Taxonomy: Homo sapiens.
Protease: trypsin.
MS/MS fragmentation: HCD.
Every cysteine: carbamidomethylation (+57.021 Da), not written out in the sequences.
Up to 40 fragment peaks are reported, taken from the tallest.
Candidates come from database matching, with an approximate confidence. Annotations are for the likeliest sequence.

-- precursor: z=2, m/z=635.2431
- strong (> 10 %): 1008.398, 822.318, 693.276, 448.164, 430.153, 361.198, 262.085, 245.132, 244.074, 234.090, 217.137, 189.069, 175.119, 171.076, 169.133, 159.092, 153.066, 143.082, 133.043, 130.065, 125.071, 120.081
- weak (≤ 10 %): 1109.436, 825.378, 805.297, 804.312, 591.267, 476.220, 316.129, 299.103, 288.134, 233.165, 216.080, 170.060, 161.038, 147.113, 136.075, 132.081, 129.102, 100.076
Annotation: 133.043 -> a1; 159.092 -> imm(W); 175.119 -> y1; 234.090 -> a2; 244.074 -> b2-H2O; 262.085 -> b2; 288.134 -> TW internal; 316.129 -> WE internal; 361.198 -> y2; 430.153 -> b3-H2O; 448.164 -> b3; 476.220 -> y3; 693.276 -> y5; 804.312 -> y6-H2O; 805.297 -> y6-NH3; 822.318 -> y6; 1008.398 -> y7; 1109.436 -> y8
Ranking:
1. CTWEGCDWR: very high, 99%
Precursor error: +1.1 ppm
Bond coverage: 7 of 8
Protein match: Krueppel-like factor 5 (KLF5, Q13887)
Position in protein: 405-413
Residues the ladder does not order: G5-C6